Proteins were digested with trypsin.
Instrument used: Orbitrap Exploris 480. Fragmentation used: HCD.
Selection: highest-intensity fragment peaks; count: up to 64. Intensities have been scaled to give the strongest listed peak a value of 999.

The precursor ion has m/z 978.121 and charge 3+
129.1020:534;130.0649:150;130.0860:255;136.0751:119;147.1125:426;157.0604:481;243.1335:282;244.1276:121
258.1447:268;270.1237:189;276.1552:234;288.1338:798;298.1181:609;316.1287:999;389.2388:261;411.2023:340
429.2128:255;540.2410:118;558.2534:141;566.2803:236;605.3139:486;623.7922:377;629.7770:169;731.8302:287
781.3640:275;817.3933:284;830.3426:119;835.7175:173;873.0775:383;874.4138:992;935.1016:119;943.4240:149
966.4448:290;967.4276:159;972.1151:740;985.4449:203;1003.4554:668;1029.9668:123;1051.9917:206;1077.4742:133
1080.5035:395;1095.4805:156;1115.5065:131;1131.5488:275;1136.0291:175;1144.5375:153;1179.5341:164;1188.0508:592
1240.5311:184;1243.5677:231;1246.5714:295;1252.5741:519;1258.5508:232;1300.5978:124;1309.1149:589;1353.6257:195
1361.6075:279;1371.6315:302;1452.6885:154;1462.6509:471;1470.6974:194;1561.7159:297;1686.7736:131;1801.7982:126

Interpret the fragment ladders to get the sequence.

Converting the precursor at m/z 978.121 (3+) to neutral mass gives 2931.341 Da.

We read the y series from the C-terminus, starting from water plus a proton (19.018):
y1 147.1125: +128.0947 = K
y2 276.1552: +129.0427 = E
y3 389.2388: +113.0836 = L/I
y5 605.3139: +216.0751 = a gap that could be D + T, or E + S
y7 817.3933: +212.0794 = a gap that could be D + P
y8 874.4138: +57.0205 = G
y9 1003.4554: +129.0416 = E
y10 1131.5488: +128.0934 = K
y11 1246.5714: +115.0226 = D
y12 1361.6075: +115.0361 = D
y13 1462.6509: +101.0434 = T
y14 1561.7159: +99.0650 = V
End of the y ladder to MH+: 1370.63 = a gap (residues unknown)

b series, read from the N-terminus, beginning at a proton (1.007):
b2 316.1287: +315.1214 = a gap that could be E + W
b3 429.2128: +113.0841 = L/I
b4 558.2534: +129.0406 = E
b 967.4276: +409.1742 = a gap (residues unknown)
b 1095.4805: +128.0529 = Q
b 1258.5508: +163.0703 = Y
b 1371.6315: +113.0807 = L/I
b 1470.6974: +99.0659 = V
b 1686.7736: +216.0762 = a gap that could be D + T, or E + S
b 1801.7982: +115.0246 = D

Combined: [315.1214 Da]LE[409.1742 Da]QYLVTDDKEG[212.0794 Da][216.0751 Da]LEK. These steps give only the mass of each gap. Leu and Ile weigh the same, so both are written L.

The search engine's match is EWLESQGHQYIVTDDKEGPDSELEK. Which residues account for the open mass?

315.1214: EW, 315.122 by calculation
409.1742: SQGH, 409.171 by calculation
212.0794: PD, 212.080 by calculation
216.0751: SE, 216.075 by calculation
Total: 2931.341 Da calculated, 2931.341 Da from the precursor.

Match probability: 0.99
Peaks accounted for:
129.10: y(1)-H2O
130.09: y(1)-NH3
136.08: immonium Y
147.11: y(1)
243.13: int(LE)
244.13: int(DK)
258.14: y(2)-H2O
276.16: y(2)
288.13: a(2)
298.12: b(2)-H2O
316.13: b(2)
389.24: y(3)
411.20: b(3)-H2O
429.21: b(3)
540.24: b(4)-H2O
558.25: b(4)
566.28: y(10)++
605.31: y(5)
623.79: y(11)++
629.78: b(10)++
731.83: y(13)++
781.36: y(14)++
817.39: y(7)
873.08: y(23)+++
874.41: y(8)
935.10: y(24)+++
967.43: b(8)
972.12: precursor-H2O+++
985.44: y(9)-H2O
1003.46: y(9)
1029.97: b(17)++
1051.99: y(18)++
1077.47: b(9)-H2O
1080.50: y(19)++
1095.48: b(9)
1131.55: y(10)
1136.03: y(20)-NH3++
1144.54: y(20)++
1179.53: y(21)-NH3++
1188.05: y(21)++
1240.53: b(10)-H2O
1243.57: y(22)-H2O++
1246.57: y(11)
1252.57: y(22)++
1258.55: b(10)
1300.60: y(23)-NH3++
1309.11: y(23)++
1353.63: b(11)-H2O
1361.61: y(12)
1371.63: b(11)
1452.69: b(12)-H2O
1462.65: y(13)
1470.70: b(12)
1561.72: y(14)
1686.77: b(14)
1801.80: b(15)